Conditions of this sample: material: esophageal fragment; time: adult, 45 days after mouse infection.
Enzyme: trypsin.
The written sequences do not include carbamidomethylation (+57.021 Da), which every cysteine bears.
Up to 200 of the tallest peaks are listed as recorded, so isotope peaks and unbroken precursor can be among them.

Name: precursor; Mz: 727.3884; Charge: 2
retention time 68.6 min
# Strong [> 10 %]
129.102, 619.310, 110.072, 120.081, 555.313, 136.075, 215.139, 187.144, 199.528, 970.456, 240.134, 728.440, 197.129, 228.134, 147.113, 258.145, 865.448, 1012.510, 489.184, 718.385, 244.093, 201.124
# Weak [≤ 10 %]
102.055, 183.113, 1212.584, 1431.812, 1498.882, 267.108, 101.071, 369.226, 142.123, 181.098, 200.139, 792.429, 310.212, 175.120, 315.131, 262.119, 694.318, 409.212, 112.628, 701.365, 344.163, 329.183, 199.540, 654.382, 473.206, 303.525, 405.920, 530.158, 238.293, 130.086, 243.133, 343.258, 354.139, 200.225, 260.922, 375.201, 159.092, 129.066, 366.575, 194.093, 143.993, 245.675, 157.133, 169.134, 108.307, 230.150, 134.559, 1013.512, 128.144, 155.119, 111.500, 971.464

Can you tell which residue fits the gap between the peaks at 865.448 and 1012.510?
Difference 147.062, in line with phenylalanine (F) (residue mass 147.068).

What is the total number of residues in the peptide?
The peptide has 12 residues.

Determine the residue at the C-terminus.
Lysine (K).

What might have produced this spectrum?
LTLNFFVPM[Oxidation]VEK - 99%

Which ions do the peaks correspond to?
y1 (147.113); y5 (619.310); y6 (718.385); y7 (865.448); y8 (1012.510); b2 (215.139); y1-H2O (129.102); y1-NH3 (130.086); y2-H2O (258.145); y5-CH4SO (555.313); y6-CH4SO (654.382); b2-H2O (197.129); b3-H2O (310.212); a2 (187.144); internal-TLN (329.183); internal-VPM[Oxidation] (344.163); internal-LNF (375.201); internal-PM[Oxidation]VE (473.206); immonium E (102.055); immonium F (120.081); y8 13C (1013.512)